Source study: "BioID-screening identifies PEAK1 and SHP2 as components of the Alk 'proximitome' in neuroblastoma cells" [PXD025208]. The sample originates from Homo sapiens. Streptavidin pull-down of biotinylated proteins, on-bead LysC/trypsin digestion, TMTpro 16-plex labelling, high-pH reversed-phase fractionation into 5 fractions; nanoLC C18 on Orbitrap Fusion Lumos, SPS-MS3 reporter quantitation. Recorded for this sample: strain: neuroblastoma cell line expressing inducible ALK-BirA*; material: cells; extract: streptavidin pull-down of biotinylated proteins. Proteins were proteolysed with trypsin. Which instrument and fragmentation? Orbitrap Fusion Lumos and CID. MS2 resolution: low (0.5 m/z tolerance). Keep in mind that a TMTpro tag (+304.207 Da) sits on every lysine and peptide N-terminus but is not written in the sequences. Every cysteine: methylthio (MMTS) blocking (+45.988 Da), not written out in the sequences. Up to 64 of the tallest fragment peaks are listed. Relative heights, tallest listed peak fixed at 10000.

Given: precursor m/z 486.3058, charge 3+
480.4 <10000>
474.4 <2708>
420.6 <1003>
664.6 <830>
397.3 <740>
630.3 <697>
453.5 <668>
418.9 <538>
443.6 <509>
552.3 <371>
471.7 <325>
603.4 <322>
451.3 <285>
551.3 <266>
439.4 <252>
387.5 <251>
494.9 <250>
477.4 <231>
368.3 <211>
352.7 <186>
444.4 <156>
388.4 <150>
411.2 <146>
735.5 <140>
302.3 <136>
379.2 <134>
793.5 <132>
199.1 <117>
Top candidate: FVIATS[Dehydrated]TK
Reliability: 75%
Also possible: FVIATST[Dehydrated]K, 15%; another sequence or form, 10%
Protein match: Large ribosomal subunit protein eL6 (RPL6, Q02878); Organism: Homo sapiens; Precursor neutral mass: 1455.896 Da
Fragment ions (first sequence): 451.3 (y1+), 552.3 (y2+), 793.5 (y5+), 397.3 (y5++), 551.3 (b2+), 664.6 (b3+), 735.5 (b4+), 368.3 (b4++), 418.9 (b5++), 453.5 (b6++), 603.4 (y3-H2O+), 480.4 (parent-H2O+++)